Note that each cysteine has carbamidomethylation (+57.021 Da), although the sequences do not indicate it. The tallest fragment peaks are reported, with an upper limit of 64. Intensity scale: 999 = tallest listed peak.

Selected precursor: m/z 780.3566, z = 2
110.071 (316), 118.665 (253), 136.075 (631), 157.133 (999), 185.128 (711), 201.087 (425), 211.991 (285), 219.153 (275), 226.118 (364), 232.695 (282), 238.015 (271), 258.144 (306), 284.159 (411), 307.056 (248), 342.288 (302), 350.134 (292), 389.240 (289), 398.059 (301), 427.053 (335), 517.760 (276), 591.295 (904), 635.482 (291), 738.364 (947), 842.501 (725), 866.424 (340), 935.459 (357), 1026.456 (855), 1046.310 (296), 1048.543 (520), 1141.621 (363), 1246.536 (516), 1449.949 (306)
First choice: LAEGYCQFSDIEK
Match probability: 0.99
Modifications: only the fixed ones
Chemical formula: C68H102N16O24S
Theoretical neutral mass: 1558.6974 Da
Share of listed intensity explained: 52%
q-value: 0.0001
Protein: Thyroid hormone receptor interactor 10 (TRIP10, A0A671TZK2)
Neutral mass: 1558.699 Da
Order taken from the database: L1-A2, G4-Y5, S9-D10, I11-K13
Marked peaks:
* 389.240 = y3
* 591.295 = y5
* 738.364 = y6
* 866.424 = y7
* 1026.456 = y8
* 1246.536 = y10
* 185.128 = b2
* 258.144 = y2-18
* 157.133 = a2
* 201.087 = internal AE
* 350.134 = internal EGY
* 136.075 = immonium Y

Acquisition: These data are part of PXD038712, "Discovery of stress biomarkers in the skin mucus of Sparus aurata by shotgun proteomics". Source species: Sparus aurata. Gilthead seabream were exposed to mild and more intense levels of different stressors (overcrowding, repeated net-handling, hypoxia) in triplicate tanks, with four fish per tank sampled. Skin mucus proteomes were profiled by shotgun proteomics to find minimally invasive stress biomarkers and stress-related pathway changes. Proteolytic enzyme: trypsin. Measurements were performed with Q Exactive as the instrument.